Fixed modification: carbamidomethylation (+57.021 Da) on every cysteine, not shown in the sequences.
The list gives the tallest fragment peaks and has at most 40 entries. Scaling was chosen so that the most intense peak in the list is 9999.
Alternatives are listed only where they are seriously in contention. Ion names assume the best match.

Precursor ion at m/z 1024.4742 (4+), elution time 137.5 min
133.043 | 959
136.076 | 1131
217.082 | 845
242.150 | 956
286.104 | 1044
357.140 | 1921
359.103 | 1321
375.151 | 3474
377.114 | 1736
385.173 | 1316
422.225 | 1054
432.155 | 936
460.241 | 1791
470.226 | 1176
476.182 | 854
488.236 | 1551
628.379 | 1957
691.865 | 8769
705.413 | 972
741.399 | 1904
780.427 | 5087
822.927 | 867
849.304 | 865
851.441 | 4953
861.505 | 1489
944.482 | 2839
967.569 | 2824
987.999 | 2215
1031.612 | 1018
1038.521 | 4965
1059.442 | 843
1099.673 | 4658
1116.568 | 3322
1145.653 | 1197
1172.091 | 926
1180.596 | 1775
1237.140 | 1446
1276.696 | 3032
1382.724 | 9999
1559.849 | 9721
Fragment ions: 133.043 imm(C(cam)) | 136.076 imm(Y) | 217.082 b2 | 242.150 internal LQ | 359.103 b3-H2O | 377.114 b3 | 432.155 internal CVGD | 476.182 b4 | 628.379 y6 | 691.865 y13++ | 741.399 y14++ | 822.927 y15++ | 849.304 b9 | 851.441 y16++ | 944.482 y17++ | 967.569 y9 | 987.999 y18++ | 1038.521 y19++ | 1059.442 b11 | 1116.568 y21++ | 1172.091 y22-NH3++ | 1180.596 y22++ | 1237.140 y23++ | 1382.724 y13
Candidate sequences: {"DTCVGDSGGPLMCDGVLQGVTSWGYVPCGTPNKPSVAVR picked at isotope +1": 0.90}
Modified residues: only the fixed ones
Bond coverage: 17 of 38
Protein's organism: Homo sapiens
Order not shown by the fragments: D1-T2, G5-G9, P10-L11, M12-V16, G19-V20, P27-T30, P31-K33, P34-R39

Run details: The analysed material came from Homo sapiens. Experimental condition: material: stimulated saliva; extract: LysC and trypsin digest; method: nano-LC C18 reversed phase, Q Exactive HF, top12 DDA HCD. Enzyme: trypsin. Peptide fragmentation: HCD.